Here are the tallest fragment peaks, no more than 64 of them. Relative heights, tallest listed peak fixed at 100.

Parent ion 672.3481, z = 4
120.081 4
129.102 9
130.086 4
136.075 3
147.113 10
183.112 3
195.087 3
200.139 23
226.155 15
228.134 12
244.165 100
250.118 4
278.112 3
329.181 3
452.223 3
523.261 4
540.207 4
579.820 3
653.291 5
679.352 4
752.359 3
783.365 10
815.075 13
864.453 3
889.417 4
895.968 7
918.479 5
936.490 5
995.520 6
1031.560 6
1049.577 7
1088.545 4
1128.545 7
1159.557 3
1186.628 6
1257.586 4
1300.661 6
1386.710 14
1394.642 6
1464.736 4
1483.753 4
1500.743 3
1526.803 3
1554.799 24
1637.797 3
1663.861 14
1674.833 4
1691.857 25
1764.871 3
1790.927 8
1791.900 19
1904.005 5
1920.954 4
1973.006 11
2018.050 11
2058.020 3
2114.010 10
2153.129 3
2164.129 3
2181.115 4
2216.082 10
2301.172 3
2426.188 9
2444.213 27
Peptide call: NLTGHGVGLSLHEAPAHVLNYFDPK (0.99)
Modified residues: none
Monoisotopic mass: 2685.3663 Da
Mass error: -1.1 ppm
Bond coverage: 18 of 24
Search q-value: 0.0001
Protein match: Methionine aminopeptidase (map, P0A078)
Location: 164-188
Neutral mass: 2685.363 Da
Peaks accounted for:
120.081 4 imm(F)
129.102 9 y1-H2O+
130.086 4 y1-NH3+
136.075 3 imm(Y)
147.113 10 y1+
183.112 3 none
195.087 3 internal GH
200.139 23 a2+
226.155 15 y2-H2O+
228.134 12 b2+
244.165 100 y2+
250.118 4 internal NY-CO
278.112 3 internal NY
329.181 3 b3+
452.223 3 none
523.261 4 b5+
540.207 4 internal NYFD
579.820 3 none
653.291 5 none
679.352 4 b7+
752.359 3 none
783.365 10 y6+
815.075 13 b23+++
864.453 3 none
889.417 4 none
895.968 7 b18++
918.479 5 b10-H2O+
936.490 5 b10+
995.520 6 y8+
1031.560 6 b11-H2O+
1049.577 7 b11+
1088.545 4 none
1128.545 7 none
1159.557 3 none
1186.628 6 b12+
1257.586 4 none
1300.661 6 y11+
1386.710 14 b14+
1394.642 6 none
1464.736 4 none
1483.753 4 b15+
1500.743 3 y13+
1526.803 3 a16+
1554.799 24 b16+
1637.797 3 y14+
1663.861 14 a17+
1674.833 4 b17-NH3+
1691.857 25 b17+
1764.871 3 none
1790.927 8 b18+
1791.900 19 none
1904.005 5 b19+
1920.954 4 none
1973.006 11 none
2018.050 11 b20+
2058.020 3 none
2114.010 10 none
2153.129 3 a21+
2164.129 3 y20+
2181.115 4 b21+
2216.082 10 none
2301.172 3 y21+
2426.188 9 b23-NH3+
2444.213 27 none

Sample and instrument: Biological source: Staphylococcus aureus. Conditions of this sample: extract: insoluble protein fraction, trypsin digest. Enzyme: trypsin. Acquired on Q Exactive.